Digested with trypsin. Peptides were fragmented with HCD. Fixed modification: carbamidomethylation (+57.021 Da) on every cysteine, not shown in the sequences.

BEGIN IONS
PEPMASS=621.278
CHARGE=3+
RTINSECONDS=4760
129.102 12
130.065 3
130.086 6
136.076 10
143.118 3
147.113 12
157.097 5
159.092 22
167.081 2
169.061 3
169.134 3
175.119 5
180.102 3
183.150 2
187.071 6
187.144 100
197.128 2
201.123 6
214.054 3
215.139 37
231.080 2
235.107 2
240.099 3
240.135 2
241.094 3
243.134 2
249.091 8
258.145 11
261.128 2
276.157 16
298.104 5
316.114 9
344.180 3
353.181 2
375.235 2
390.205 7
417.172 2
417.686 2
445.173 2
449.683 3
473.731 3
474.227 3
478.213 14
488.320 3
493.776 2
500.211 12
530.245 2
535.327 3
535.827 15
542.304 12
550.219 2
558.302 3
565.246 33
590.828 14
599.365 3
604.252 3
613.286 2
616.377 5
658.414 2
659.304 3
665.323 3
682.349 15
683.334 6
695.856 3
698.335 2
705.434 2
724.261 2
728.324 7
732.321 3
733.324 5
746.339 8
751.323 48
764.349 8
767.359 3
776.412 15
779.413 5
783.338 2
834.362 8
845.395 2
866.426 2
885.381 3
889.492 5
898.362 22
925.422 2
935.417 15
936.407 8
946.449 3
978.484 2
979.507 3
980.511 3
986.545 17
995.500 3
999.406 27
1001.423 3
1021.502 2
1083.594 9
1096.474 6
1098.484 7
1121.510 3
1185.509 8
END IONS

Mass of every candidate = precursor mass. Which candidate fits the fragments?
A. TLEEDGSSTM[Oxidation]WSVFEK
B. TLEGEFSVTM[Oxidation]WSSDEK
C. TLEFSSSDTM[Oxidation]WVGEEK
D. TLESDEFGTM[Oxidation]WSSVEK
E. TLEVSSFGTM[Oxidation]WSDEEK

Answer: B
In terms of matched b and y ions, the counts are 4 for A, 15 for B, 5 for C, 4 for D and 4 for E.

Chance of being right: 0.99
Identified fragments: y1-H2O = 129.102 | y1-NH3 = 130.086 | y1 = 147.113 | imm. W = 159.092 | internal EG-H2O = 169.061 | internal EG = 187.071 | a2 = 187.144 | b2-H2O = 197.128 | internal VT = 201.123 | b2 = 215.139 | internal TM[Oxidation]-H2O = 231.080 | internal FS = 235.107 | internal LE = 243.134 | internal TM[Oxidation] = 249.091 | y2-H2O = 258.145 | y2 = 276.157 | internal EGE-H2O = 298.104 | internal EGE = 316.114 | b3 = 344.180 | y7-CH4SO^2+ = 417.686 | y7^2+ = 449.683 | y4 = 478.213 | y8^2+ = 500.211 | b5 = 530.245 | y5 = 565.246 | b6-H2O = 659.304 | y6-H2O = 733.324 | b7-H2O = 746.339 | y6 = 751.323 | b7 = 764.349 | y7-CH4SO = 834.362 | b8-H2O = 845.395 | y7 = 898.362 | b9-H2O = 946.449 | y8 = 999.406 | y9 = 1098.484 | y10-CH4SO = 1121.510 | y10 = 1185.509